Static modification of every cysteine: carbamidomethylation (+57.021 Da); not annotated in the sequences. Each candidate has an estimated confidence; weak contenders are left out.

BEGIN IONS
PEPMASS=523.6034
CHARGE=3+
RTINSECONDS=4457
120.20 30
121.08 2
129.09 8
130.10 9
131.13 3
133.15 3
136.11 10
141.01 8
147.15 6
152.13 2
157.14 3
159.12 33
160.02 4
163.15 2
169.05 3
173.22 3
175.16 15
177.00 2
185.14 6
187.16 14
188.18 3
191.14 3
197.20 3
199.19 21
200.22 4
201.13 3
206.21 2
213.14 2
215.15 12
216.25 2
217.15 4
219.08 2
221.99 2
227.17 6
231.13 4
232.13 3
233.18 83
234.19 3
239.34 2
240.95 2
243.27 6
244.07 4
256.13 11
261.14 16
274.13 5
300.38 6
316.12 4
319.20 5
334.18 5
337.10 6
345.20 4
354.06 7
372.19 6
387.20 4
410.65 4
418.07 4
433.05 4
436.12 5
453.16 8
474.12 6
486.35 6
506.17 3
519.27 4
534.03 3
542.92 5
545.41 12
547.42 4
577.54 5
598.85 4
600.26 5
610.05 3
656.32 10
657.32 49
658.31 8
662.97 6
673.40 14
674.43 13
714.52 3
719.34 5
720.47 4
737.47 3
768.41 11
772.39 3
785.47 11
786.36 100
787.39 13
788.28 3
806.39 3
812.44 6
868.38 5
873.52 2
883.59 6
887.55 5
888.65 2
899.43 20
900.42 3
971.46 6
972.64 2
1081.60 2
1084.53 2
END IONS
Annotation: 147.15 (y1+), 319.20 (y3+), 519.27 (y5+), 656.32 (y6+), 785.47 (y7+), 971.46 (y8+), 1084.53 (y9+), 227.17 (b2+), 129.09 (y1-H2O+), 130.10 (y1-NH3+), 768.41 (y7-NH3+), 199.19 (a2+), 159.12 (immonium W), 972.64 (y8+ iso1)
Leading candidate: LIEELWEHTVGDK
Chance of being right: 99%
Mods: none; Chemical formula: C71H109N17O23; Calculated monoisotopic mass: 1567.7882 Da; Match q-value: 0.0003; Measured neutral mass: 1567.788 Da; Residues the ladder does not order: T9-V10, G11-D12

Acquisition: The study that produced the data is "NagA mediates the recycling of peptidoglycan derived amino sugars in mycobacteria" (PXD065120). Organism(s): Mycolicibacterium smegmatis. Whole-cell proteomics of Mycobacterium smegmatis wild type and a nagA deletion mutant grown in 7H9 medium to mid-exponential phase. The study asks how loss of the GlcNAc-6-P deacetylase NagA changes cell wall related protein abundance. Conditions of this sample: material: whole cells; medium: Middlebrook 7H9; time: mid-exponential phase (OD600 0.8); genotype: nagA deletion mutant. The proteins underwent trypsin digestion. Analysis was carried out on Orbitrap Fusion. Fragment m/z values are accurate only to about 0.5.